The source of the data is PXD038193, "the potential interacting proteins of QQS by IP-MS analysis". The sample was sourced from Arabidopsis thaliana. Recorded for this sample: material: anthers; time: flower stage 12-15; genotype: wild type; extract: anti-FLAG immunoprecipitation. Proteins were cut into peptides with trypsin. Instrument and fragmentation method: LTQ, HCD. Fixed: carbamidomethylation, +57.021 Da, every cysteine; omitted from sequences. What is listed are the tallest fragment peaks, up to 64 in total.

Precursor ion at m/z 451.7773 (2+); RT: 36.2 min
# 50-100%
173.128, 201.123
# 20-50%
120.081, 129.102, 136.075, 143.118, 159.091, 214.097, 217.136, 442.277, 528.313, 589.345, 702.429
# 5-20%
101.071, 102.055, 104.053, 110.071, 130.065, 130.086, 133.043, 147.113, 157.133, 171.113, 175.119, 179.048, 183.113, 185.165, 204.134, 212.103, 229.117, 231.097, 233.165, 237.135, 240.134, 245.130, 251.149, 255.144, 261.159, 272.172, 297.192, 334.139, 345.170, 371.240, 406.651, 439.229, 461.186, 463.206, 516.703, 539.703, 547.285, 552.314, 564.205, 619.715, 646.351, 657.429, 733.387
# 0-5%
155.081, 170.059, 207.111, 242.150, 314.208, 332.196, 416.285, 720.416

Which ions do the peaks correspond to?
175.119 is y1 +R, 272.172 is y2 +P, 371.240 is y3 +V, 442.277 is y4 +A, 589.345 is y5 +F, 702.429 is y6 +L, 201.123 is b2 +TV, 314.208 is b3 +L, 255.144 is y2-NH3, 183.113 is b2-H2O, 173.128 is a2, 143.118 is int. AV-CO, 171.113 is int. AV, 233.165 is int. LF-CO, 261.159 is int. LF, 332.196 is int. LFA, 120.081 is imm F

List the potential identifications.
TVLFAVPR, 0.99

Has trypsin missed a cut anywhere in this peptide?
It has none.

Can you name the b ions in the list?
b2 and b3.

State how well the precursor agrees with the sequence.
We calculate m/z 451.7765, so the error is +1.7 ppm.